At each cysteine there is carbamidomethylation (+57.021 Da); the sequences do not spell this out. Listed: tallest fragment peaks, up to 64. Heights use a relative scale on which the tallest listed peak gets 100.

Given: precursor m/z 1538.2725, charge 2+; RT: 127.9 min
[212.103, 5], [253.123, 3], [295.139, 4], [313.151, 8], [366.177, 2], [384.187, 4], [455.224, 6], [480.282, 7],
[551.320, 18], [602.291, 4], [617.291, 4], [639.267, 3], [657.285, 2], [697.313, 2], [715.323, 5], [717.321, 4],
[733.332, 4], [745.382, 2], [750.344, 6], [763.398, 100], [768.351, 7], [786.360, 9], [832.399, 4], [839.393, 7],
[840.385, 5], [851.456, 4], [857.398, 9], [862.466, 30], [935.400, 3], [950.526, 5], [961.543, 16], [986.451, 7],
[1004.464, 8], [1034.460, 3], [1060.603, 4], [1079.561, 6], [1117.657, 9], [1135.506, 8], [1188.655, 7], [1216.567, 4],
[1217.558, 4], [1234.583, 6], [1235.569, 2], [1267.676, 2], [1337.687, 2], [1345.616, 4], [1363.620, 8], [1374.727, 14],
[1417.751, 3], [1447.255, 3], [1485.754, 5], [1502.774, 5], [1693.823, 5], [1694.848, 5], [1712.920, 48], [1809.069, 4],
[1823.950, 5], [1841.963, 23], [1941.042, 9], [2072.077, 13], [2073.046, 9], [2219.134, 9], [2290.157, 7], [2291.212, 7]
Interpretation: SISDPNTAAFMVEPIQGEAGVVVPDAGYLK
Est. probability: 99%
Mods: none
Formula: C137H215N33O45S
Calculated monoisotopic mass: 3074.5271 Da
Precursor error: +1.1 ppm
Matched intensity: 82%
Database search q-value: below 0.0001
Protein match: Ornithine aminotransferase (NEMVEDRAFT_v1g159041, A7RIC3)
Organism: Nematostella vectensis
Fragment annotation: 212.103 [internal-PN]; 295.139 [internal-PNT-H2O]; 313.151 [internal-PNT]; 384.187 [internal-PNTA]; 455.224 [internal-PNTAA]; 480.282 [y4]; 551.320 [y5]; 602.291 [internal-PNTAAF]; 617.291 [internal-PDAGYL]; 697.313 [b7-H2O]; 715.323 [b7]; 745.382 [y7-H2O]; 763.398 [y7]; 768.351 [b8-H2O]; 786.360 [b8]; 839.393 [b9-H2O]; 840.385 [b9-NH3]; 857.398 [b9]; 862.466 [y8]; 961.543 [y9]; 986.451 [b10-H2O]; 1004.464 [b10]; 1060.603 [y10]; 1135.506 [b11]; 1188.655 [y12]; 1216.567 [b12-H2O]; 1217.558 [b12-NH3]; 1234.583 [b12]; 1345.616 [b13-H2O]; 1363.620 [b13]; 1374.727 [y14]; 1485.754 [y15-NH3]; 1502.774 [y15]; 1712.920 [y17]; 1823.950 [y18-H2O]; 1841.963 [y18]; 1941.042 [y19]; 2072.077 [y20]; 2219.134 [y21]; 2290.157 [y22]

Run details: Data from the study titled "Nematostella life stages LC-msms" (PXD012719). The sample was sourced from Nematostella vectensis. The proteins had been digested by trypsin. Run on Q Exactive, fragmented with HCD.